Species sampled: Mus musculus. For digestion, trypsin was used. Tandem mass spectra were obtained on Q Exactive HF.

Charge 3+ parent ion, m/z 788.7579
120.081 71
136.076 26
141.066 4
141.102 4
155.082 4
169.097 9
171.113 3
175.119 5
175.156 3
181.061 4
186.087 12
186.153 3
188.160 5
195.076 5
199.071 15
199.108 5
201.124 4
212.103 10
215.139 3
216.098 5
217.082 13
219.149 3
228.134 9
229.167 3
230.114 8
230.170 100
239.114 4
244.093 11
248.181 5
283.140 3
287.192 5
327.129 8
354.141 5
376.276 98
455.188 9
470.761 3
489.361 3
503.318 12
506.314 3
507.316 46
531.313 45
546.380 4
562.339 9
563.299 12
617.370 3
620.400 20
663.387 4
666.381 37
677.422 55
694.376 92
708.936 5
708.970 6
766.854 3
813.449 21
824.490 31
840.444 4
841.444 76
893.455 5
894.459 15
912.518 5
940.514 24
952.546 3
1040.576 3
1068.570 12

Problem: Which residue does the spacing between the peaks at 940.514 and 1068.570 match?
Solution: Gap 128.056: glutamine (Q), residue mass 128.059.

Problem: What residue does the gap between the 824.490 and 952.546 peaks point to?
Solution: Delta = 128.056; match: glutamine (Q) (residue mass 128.059).

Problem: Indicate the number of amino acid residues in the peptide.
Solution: Length: 17 residues.

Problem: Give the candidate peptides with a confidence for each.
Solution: [+229.1629]-GPFYFVQGADTQFGLMK[+229.1629], strong

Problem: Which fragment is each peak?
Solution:
230.17  tag ion
376.28  y1
694.38  b4
841.44  b5
120.08  immonium F
677.42  y4
507.32  y2
531.31  b3
666.38  a4
824.49  y5
136.08  immonium Y
940.51  b6
813.45  a5
620.40  y3
199.07  internal DT-H2O
217.08  internal DT
186.09  internal QG
1068.57  b7
503.32  a3
244.09  internal GAD
212.10  internal TQ-H2O
228.13  internal VQ
230.11  internal TQ
287.19  b1
912.52  a6
1040.58  a7
952.55  y6
171.11  internal GL

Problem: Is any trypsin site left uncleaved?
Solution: Zero.

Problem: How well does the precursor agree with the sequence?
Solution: Using the theoretical m/z of 788.7536, one obtains an error of +5.5 ppm.

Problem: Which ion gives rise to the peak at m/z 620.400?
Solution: The peak at m/z 620.400 is the ion y3, which here means the last 3 residues (LMK), charge 1+.